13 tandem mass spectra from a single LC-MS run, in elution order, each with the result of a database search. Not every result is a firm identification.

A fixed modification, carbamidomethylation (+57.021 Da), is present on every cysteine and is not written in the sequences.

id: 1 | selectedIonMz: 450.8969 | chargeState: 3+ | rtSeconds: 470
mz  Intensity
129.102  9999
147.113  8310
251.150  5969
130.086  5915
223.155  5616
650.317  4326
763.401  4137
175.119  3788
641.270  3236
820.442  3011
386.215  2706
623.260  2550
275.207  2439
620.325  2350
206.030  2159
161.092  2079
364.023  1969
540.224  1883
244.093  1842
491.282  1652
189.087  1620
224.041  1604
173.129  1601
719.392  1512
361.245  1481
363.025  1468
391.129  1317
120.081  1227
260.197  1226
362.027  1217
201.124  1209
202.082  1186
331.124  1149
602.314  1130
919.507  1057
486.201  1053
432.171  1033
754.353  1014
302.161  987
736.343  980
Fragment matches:
- 147.113: y1 +K
- 275.207: y2 +K
- 491.282: y4 +TD
- 620.325: y5 +E
- 719.392: y6 +V
- 820.442: y7 +T
- 919.507: y8 +V
- 189.087: b2 +TS
- 432.171: b4 +NE
- 129.102: y1-18
- 130.086: y1-17
- 602.314: y5-18
- 161.092: a2
- 331.124: internal-SNE
Call: TSNEVTVETDKK (almost certain, 99%)
Molecular formula: C55H95N15O24
Source protein: Protein FAM114A2 (FAM114A2, Q9NRY5)
Protein's organism: Homo sapiens
Order not fixed by the main ion series: T1-S2, N3-E4, T9-D10
Likely co-fragmented peptide: HLCETLK (2+), giving b2 251.150, y2 260.197, y3 361.245, b4 540.224, b5 641.270, y5 650.317, b6 754.353, y6 763.401

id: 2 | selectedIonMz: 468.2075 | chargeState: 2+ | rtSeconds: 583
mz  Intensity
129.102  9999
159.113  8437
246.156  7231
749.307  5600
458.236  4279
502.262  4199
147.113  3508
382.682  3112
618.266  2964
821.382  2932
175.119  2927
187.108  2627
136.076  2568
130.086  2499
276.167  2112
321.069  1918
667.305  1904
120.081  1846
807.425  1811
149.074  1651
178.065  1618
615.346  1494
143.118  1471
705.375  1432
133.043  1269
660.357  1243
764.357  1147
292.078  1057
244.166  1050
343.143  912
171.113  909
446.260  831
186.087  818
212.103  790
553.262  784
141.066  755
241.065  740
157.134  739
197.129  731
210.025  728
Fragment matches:
- 175.119: y1 +R
- 276.167: y2 +T
- 502.262: y4 +PE
- 615.346: y5 +I
- 321.069: b2 +CC
- 133.043: a1
Call: CCIPETR (highly likely, 90%)
Molecular formula: C36H62N12O13S2
Source protein: Neurolysin, mitochondrial (NLN, Q9BYT8)
Protein's organism: Homo sapiens
Order not fixed by the main ion series: P4-E5

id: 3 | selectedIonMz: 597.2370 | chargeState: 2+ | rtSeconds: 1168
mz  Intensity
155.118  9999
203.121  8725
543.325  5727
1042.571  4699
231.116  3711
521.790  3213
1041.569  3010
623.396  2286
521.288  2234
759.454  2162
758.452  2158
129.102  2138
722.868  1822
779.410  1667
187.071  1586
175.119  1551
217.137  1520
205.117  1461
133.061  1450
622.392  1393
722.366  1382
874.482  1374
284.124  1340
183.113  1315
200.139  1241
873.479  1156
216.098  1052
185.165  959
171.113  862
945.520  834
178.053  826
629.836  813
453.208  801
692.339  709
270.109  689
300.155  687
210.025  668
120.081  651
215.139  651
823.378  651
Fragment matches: none
Call: unknown

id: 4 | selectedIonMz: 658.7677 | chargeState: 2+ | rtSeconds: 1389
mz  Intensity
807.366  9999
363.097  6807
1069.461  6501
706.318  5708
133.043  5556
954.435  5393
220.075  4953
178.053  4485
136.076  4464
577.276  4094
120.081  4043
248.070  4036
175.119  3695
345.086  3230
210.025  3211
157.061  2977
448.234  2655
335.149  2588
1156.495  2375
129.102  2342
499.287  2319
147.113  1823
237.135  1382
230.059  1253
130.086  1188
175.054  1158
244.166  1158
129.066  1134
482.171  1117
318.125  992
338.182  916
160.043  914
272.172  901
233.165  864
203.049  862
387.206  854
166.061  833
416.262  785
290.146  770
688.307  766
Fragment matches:
- 175.119: y1 +R
- 335.149: y2 +C
- 448.234: y3 +I
- 577.276: y4 +E
- 706.318: y5 +E
- 807.366: y6 +T
- 954.435: y7 +F
- 1069.461: y8 +D
- 1156.495: y9 +S
- 248.070: b2 +CS
- 363.097: b3 +D
- 318.125: y2-17
- 688.307: y5-18
- 230.059: b2-18
- 345.086: b3-18
- 133.043: a1
- 220.075: a2
- 120.081: imm(F)
Call: CSDFTEEICR (almost certain, 99%)
Molecular formula: C52H81N15O21S2
Source protein: Isocitrate dehydrogenase [NAD] subunit alpha, mitochondrial (IDH3A, P50213)
Protein's organism: Homo sapiens
Order not fixed by the main ion series: none

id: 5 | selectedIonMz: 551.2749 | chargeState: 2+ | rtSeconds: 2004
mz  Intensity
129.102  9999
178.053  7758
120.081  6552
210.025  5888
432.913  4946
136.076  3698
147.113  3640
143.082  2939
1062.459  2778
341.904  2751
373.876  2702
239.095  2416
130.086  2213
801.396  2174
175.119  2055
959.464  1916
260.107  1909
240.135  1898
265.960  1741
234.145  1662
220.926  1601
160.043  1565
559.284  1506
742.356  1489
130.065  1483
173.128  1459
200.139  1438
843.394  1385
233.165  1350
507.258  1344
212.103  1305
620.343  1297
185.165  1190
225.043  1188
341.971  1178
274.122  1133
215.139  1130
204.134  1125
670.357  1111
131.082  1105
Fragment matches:
- 147.113: y1 +K
- 670.357: y5
- 801.396: y6 +M
- 959.464: y8 +SA
- 143.082: b2 +AA
- 129.102: y1-18
- 130.086: y1-17
- 212.103: b3-18
- 120.081: imm(F)
Call: AASAMQFFTK (highly likely, 90%)
Molecular formula: C50H76N12O14S
Source protein: GTP cyclohydrolase 1 (GCH1, P30793)
Protein's organism: Homo sapiens
Order not fixed by the main ion series: S3-A4, Q6-T9

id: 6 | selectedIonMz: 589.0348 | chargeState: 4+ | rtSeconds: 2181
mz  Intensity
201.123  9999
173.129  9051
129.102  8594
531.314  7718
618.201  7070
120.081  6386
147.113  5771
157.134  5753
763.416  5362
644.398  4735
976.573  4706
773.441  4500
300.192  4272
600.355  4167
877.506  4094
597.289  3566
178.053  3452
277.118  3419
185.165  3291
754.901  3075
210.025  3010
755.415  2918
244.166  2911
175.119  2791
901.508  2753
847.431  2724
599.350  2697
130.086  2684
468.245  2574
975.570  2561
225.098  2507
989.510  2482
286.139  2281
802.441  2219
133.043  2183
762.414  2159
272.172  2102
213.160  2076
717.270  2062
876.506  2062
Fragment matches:
- 147.113: y1 +K
- 754.901: y14^2
- 225.098: b2 +SH
- 618.201: b5 +M[Oxidation]MD
- 717.270: b6 +V
- 129.102: y1-18
- 130.086: y1-17
- 120.081: imm(F)
Call: SHM[Oxidation]MDVQGSTQDSAIKDFVLK (about even, 50%) / SHMM[Oxidation]DVQGSTQDSAIKDFVLK (about even, 40%)
Positional isomers that this scan does not fully resolve.
Source protein: Protein disulfide-isomerase A4 (PDIA4, P13667)
Protein's organism: Homo sapiens

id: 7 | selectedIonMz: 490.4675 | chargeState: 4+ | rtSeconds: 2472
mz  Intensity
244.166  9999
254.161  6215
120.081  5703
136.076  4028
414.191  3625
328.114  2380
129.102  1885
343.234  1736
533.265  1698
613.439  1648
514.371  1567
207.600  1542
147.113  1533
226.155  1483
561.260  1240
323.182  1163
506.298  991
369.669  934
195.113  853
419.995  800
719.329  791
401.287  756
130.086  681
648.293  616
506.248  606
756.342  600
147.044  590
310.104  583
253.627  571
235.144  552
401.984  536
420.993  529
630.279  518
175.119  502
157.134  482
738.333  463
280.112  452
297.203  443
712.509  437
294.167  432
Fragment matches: none
Call: unknown
Part of the spectrum fits: RHPDYSVVLLLR (3+), giving y1 175.119, b2 294.167, y3 401.287, b4 506.248, y4 514.371, y5 613.439, y6 712.509, b6 756.342

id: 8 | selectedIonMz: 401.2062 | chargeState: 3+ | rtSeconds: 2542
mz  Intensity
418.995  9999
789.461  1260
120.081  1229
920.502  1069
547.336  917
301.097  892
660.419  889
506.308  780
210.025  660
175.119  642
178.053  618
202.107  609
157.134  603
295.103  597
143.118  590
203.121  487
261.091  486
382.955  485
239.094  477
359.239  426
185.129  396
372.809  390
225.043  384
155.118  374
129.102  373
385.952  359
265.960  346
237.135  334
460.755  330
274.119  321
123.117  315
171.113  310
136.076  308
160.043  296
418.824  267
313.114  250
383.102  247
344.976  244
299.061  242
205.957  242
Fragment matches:
- 129.102: y1-18
- 274.119: a2
- 120.081: imm(F)
Call: DWELQVHFK (about even, 60%)
Likely co-fragmented peptide: IAVMELFRPK (3+), giving b2 185.129, y4 547.336, y5 660.419, y6 789.461, y7 920.502

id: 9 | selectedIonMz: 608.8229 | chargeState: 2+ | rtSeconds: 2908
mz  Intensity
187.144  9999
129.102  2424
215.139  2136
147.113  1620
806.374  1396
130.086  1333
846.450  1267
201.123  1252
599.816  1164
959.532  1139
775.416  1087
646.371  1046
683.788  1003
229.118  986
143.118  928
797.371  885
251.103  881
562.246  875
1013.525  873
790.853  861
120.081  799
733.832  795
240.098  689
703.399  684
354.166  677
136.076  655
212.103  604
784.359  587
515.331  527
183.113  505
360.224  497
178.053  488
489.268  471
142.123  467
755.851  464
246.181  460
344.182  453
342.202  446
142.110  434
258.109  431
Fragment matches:
- 515.331: y4
- 646.371: y5 +M
- 775.416: y6 +E
- 846.450: y7 +A
- 959.532: y8 +L
- 258.109: b2 +QE
- 240.098: b2-18
- 354.166: b3-17
- 599.816: parent-18^2
Call: QELAEMLNLR (almost certain, 99%)
Molecular formula: C51H89N15O17S
Source protein: Tetra-peptide repeat homeobox-like protein (TPRXL, Q17RH7)
Protein's organism: Homo sapiens
Order not fixed by the main ion series: Q1-E2, L7-R10

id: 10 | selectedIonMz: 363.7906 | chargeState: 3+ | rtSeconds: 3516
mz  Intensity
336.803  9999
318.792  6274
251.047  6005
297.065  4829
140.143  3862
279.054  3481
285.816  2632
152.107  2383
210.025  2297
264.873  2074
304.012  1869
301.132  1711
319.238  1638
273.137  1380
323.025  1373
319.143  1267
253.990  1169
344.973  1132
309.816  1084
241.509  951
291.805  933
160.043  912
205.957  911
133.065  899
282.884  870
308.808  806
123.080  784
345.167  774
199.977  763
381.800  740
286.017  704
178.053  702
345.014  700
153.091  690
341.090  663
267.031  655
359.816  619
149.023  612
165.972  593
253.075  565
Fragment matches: none
Call: not identified

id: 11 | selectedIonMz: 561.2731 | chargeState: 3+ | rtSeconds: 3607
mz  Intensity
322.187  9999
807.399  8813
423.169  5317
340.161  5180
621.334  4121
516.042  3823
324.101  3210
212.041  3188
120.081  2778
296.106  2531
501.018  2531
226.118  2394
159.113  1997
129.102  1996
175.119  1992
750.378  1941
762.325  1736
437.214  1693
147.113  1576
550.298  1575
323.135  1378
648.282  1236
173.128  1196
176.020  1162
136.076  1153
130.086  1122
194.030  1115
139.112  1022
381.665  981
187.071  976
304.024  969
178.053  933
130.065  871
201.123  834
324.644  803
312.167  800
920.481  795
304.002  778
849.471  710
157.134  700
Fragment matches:
- 175.119: y1 +R
- 322.187: y2 +F
- 437.214: y3 +D
- 550.298: y4 +L
- 621.334: y5 +A
- 750.378: y6 +E
- 807.399: y7 +G
- 920.481: y8 +L
- 324.101: b2 +CY
- 423.169: b3 +V
- 648.282: b5 +PQ
- 762.325: b6 +N
- 296.106: a2
- 187.071: internal-GE
- 226.118: internal-PQ
- 340.161: internal-PQN
- 120.081: imm(F)
- 136.076: imm(Y)
Call: CYVPQNLGEALDFR (almost certain, 99%)
Molecular formula: C74H112N20O23S
Source protein: Actin-like protein 8 (ACTL8, Q9H568)
Protein's organism: Homo sapiens
Order not fixed by the main ion series: C1-Y2, P4-Q5

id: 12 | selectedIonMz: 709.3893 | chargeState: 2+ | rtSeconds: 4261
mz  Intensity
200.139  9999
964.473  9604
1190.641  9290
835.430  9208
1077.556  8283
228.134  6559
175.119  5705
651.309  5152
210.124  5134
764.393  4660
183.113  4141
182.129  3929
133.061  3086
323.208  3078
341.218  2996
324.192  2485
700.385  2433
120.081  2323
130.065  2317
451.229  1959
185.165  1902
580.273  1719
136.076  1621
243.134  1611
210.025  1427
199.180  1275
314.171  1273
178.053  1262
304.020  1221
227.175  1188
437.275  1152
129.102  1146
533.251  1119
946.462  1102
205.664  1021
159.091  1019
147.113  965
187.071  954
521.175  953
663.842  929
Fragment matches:
- 175.119: y1 +R
- 451.229: y3 +FE
- 580.273: y4 +E
- 651.309: y5 +A
- 764.393: y6 +L
- 835.430: y7 +A
- 964.473: y8 +E
- 1077.556: y9 +L
- 1190.641: y10 +I
- 228.134: b2 +QV
- 341.218: b3 +I
- 946.462: y8-18
- 210.124: b2-18
- 323.208: b3-18
- 324.192: b3-17
- 437.275: b4-17
- 200.139: a2
- 700.385: parent-18^2
- 199.180: internal-IL-28
- 227.175: internal-IL
- 243.134: internal-LE
- 314.171: internal-LEA
- 120.081: imm(F)
Call: QVILEALAEFER (almost certain, 99%)
Molecular formula: C64H104N16O20
Source protein: Astacin-like metalloendopeptidase (ASTL, Q6HA08)
Protein's organism: Homo sapiens
Order not fixed by the main ion series: Q1-V2, F10-E11

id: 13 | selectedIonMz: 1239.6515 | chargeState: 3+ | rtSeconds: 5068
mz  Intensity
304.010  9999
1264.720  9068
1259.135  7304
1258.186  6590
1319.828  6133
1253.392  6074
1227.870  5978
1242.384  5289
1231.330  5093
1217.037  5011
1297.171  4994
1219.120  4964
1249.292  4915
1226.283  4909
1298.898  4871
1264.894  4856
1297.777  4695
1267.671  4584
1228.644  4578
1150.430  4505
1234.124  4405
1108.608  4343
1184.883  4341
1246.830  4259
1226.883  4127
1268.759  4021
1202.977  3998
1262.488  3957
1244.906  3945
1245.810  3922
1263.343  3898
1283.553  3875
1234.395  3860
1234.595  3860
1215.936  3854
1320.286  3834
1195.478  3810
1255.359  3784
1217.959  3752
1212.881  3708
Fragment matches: none
Call: unidentified

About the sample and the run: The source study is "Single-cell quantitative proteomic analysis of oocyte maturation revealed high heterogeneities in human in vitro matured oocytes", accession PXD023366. The sample was prepared from Homo sapiens. Single-cell label-free proteomics compared human oocytes at the germinal vesicle (immature) stage with metaphase II oocytes matured in vitro or in vivo, to describe protein changes during maturation and heterogeneity of in vitro matured oocytes. Several oocytes were often taken from the same donor. Sample conditions: material: oocyte (single cell); time: metaphase II; treatment: in vitro maturation. Peptides were produced with trypsin as the protease. Instrument used: Q Exactive HF. Fragmentation used: HCD.